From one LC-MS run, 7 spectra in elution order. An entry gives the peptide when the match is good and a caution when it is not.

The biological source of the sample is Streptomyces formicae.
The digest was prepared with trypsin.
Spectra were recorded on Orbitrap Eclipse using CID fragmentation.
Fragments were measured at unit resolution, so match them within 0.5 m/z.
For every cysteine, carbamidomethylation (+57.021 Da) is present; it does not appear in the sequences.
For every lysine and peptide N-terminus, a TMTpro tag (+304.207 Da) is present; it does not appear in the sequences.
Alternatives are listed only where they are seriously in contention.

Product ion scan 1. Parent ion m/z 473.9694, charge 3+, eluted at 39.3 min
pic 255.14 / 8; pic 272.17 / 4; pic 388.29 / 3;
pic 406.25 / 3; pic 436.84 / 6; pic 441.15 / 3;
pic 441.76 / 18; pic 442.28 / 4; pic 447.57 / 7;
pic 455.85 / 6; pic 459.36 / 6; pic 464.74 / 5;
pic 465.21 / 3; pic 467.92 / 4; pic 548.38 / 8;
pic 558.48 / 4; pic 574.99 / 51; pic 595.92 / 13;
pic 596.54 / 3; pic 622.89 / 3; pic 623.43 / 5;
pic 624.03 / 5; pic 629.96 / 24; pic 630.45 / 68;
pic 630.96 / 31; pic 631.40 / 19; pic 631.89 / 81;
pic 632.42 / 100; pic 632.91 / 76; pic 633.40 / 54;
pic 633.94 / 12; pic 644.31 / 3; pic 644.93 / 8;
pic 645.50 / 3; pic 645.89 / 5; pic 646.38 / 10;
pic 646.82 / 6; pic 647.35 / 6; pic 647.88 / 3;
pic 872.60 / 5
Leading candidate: TAAPAKPR [favoured, 80%]; something else [outside chance, 20%]
Labelled peaks: y2 +PR (272.17) | y4++ +AK (388.29) | y5 +P (872.60) | y5++ (436.84) | b1 +T (406.25) | b3 +AA (548.38) | b4 +P (645.50) | b6++ +AK (574.99) | b7++ +P (623.43) | y2-NH3 (255.14) | b2-H2O (459.36)

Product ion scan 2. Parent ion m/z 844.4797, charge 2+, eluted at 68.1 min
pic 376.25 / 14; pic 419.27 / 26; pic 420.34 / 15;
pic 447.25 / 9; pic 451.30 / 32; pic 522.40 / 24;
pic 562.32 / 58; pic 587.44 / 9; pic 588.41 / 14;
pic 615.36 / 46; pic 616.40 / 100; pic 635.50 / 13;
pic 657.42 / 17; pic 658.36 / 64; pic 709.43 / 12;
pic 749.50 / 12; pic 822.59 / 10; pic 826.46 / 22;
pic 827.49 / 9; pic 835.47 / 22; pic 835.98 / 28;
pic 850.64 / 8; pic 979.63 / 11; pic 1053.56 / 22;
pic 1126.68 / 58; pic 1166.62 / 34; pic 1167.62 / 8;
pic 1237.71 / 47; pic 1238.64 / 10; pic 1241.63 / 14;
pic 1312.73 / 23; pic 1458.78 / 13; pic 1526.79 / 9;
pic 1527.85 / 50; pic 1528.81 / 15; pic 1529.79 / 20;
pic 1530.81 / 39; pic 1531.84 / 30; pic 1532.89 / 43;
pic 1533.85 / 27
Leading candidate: AADFETNLAK [secure, 99%]
Molecular formula: C63[13C]14H124N14[15N]4O23
Stretches of unproven order: none
Labelled peaks: y1 +K (451.30) | y2 +A (522.40) | y3 +L (635.50) | y4 +N (749.50) | y5 +T (850.64) | y6 +E (979.63) | y7 +F (1126.68) | y8 +D (1241.63) | y9 +A (1312.73) | b1 +A (376.25) | b2 +A (447.25) | b3 +D (562.32) | b4 +F (709.43) | b7 +ETN (1053.56) | b8 +L (1166.62) | b9 +A (1237.71) | a2 (419.27) | precursor-H2O++ (835.47) | b8 iso1 (1167.62) | b9 iso1 (1238.64)

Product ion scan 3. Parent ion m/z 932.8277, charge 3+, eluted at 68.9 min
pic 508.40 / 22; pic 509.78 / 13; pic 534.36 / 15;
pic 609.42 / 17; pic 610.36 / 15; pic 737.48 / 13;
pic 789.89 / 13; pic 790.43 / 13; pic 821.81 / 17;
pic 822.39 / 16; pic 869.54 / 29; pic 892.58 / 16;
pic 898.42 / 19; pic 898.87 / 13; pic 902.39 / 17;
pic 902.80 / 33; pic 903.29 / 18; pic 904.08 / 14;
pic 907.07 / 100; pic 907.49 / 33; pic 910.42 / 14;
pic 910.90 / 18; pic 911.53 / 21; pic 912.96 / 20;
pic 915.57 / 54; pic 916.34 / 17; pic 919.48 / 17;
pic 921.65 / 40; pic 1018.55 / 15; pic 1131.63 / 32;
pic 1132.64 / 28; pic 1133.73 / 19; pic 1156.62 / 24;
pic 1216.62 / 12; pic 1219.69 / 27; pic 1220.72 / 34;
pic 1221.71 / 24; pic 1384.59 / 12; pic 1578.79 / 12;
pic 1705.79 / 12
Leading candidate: TQPCQVIGGTSGSPVIDDATGK [probable, 90%]
Molecular formula: C106[13C]14H200N28[15N]4O41S
Species: Streptomyces formicae
Stretches of unproven order: T1-Q2, P3-Q5, G8-S13, P14-I16, D17-A19, G21-K22
Labelled peaks: y2 +GK (508.40) | y3 +T (609.42) | y6 +DDA (910.42) | y9 +PVI (1219.69) | b2 +TQ (534.36) | b5 +PCQ (919.48) | b6 +V (1018.55) | b6++ (509.78) | b7 +I (1131.63) | b13++ (789.89) | y6-H2O (892.58) | b5-NH3 (902.39) | b7 iso1 (1132.64)

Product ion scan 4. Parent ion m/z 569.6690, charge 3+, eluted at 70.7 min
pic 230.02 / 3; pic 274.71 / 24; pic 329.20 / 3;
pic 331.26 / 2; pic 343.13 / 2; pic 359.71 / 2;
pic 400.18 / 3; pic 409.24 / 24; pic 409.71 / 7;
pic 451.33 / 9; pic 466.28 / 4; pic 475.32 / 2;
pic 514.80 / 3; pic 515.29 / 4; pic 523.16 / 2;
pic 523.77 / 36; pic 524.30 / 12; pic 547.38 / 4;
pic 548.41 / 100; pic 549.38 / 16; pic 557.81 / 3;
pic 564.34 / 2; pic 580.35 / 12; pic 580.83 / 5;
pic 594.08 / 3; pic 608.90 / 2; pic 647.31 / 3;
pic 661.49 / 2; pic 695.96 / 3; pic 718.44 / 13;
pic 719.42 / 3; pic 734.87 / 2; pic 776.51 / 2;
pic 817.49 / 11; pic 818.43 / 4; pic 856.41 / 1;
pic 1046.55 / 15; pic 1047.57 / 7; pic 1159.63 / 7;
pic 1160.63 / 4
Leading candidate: GIGN[Deamidated]AVNDLPK [probable, 95%]
Molecular formula: C63[13C]14H129N15[15N]4O23
Species: Streptomyces formicae
Stretches of unproven order: G1-I2, G3-N4
Labelled peaks: y1 +K (451.33) | y2 +P (548.41) | y2++ (274.71) | y3 +L (661.49) | y4 +D (776.51) | b2 +GI (475.32) | b4 +GN[Deamidated] (647.31) | b5 +A (718.44) | b6 +V (817.49) | b6++ (409.24) | b7++ +N (466.28) | b8 +D (1046.55) | b8++ (523.77) | b9 +L (1159.63) | b9++ (580.35) | b6-H2O++ (400.18) | b8-H2O++ (514.80) | y2 iso1 (549.38) | b5 iso1 (719.42) | b6 iso1 (818.43) | b8 iso1 (1047.57) | b9 iso1 (1160.63)

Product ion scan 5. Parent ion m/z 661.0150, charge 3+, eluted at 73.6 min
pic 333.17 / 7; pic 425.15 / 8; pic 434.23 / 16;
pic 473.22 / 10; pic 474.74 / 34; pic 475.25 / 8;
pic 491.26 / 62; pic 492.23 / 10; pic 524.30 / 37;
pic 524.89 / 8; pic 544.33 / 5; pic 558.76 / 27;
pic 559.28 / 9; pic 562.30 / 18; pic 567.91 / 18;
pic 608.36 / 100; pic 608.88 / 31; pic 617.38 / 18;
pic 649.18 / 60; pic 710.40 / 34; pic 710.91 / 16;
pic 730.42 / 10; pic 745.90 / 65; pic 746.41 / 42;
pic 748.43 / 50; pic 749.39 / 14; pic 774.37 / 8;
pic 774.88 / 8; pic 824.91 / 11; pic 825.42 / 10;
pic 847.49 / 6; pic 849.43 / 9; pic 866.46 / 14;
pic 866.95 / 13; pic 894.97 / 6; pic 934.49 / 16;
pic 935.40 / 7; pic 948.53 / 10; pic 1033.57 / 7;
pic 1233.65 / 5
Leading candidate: ATEDQVVSVWAGTTGR [secure, 99%]
Molecular formula: C79[13C]7H138N22[15N]2O29
Species: Streptomyces formicae
Stretches of unproven order: A1-Q5, T14-R16
Labelled peaks: y3 +TGR (333.17) | y4 +T (434.23) | y5 +G (491.26) | y6 +A (562.30) | y7 +W (748.43) | y8 +V (847.49) | y9 +S (934.49) | y10 +V (1033.57) | b5 (849.43) | b6 +V (948.53) | b6++ (474.74) | b7++ +V (524.30) | b8++ +S (567.91) | b9 +V (1233.65) | b9++ (617.38) | b10++ +W (710.40) | b11++ +A (745.90) | b12++ +G (774.37) | b13++ +T (824.91) | y5-H2O (473.22) | y6-H2O (544.33) | y7-H2O (730.42) | b9-H2O++ (608.36) | b14-H2O++ (866.46) | b15-H2O++ (894.97) | b8-H2O++ or b8-NH3++ (559.28) | y5 iso1 (492.23) | y7 iso1 (749.39) | y9 iso1 (935.40)

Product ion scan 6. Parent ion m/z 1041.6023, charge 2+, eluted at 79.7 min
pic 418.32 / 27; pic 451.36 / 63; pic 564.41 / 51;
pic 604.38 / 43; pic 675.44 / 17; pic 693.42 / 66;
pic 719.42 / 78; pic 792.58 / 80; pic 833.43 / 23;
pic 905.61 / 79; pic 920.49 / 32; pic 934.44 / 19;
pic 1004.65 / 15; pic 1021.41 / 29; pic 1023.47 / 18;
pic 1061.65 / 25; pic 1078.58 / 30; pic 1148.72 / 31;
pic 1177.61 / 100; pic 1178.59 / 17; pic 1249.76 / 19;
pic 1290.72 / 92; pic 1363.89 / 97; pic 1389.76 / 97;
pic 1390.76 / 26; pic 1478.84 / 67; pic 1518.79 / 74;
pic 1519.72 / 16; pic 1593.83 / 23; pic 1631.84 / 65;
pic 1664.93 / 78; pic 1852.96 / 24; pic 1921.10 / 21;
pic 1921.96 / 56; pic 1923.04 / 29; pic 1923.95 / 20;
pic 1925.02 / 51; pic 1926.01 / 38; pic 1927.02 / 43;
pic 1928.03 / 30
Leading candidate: IADDNTSGVIVELK [secure, 99%]
Molecular formula: C79[13C]14H158N18[15N]4O30
Species: Streptomyces formicae
Stretches of unproven order: none
Labelled peaks: y1 +K (451.36) | y2 +L (564.41) | y3 +E (693.42) | y4 +V (792.58) | y5 +I (905.61) | y6 +V (1004.65) | y7 +G (1061.65) | y8 +S (1148.72) | y9 +T (1249.76) | y10 +N (1363.89) | y11 +D (1478.84) | y12 +D (1593.83) | y13 +A (1664.93) | b1 +I (418.32) | b3 +AD (604.38) | b4 +D (719.42) | b5 +N (833.43) | b6 +T (934.44) | b7 +S (1021.41) | b8 +G (1078.58) | b9 +V (1177.61) | b10 +I (1290.72) | b11 +V (1389.76) | b12 +E (1518.79) | b13 +L (1631.84) | y3-H2O (675.44) | b9 iso1 (1178.59) | b11 iso1 (1390.76) | b12 iso1 (1519.72)

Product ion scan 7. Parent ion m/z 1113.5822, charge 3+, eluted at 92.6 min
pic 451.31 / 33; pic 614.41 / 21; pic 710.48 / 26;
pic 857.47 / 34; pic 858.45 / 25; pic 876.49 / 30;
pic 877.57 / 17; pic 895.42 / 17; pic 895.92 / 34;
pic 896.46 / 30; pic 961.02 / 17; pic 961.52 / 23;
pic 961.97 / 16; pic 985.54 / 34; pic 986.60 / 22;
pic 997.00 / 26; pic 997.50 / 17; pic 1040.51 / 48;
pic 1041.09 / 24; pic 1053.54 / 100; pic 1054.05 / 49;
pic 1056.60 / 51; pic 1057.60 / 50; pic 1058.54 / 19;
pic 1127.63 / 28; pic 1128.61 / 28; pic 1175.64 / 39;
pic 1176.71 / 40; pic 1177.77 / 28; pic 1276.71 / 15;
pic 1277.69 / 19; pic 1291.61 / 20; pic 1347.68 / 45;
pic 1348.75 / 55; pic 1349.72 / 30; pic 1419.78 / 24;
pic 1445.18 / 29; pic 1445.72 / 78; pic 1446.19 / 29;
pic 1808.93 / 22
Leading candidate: GLSSGAVDALTTDDSILAGYAAQDQYK [probable, 90%]
Molecular formula: C133[13C]14H234N32[15N]4O51
Species: Streptomyces formicae
Stretches of unproven order: G1-V7, D8-L10, T12-L17, G19-Y20, D24-Q25
Labelled peaks: y1 +K (451.31) | y2 +Y (614.41) | y4 +DQ (857.47) | y5 +Q (985.54) | y6 +A (1056.60) | y7 +A (1127.63) | y9 +GY (1347.68) | b7 (876.49) | b10 +DAL (1175.64) | b11 +T (1276.71) | b17++ (961.02) | b18++ +A (997.00) | b26++ (1445.18) | b16-H2O++ (895.42) | b7 iso1 (877.57) | y5 iso1 (986.60)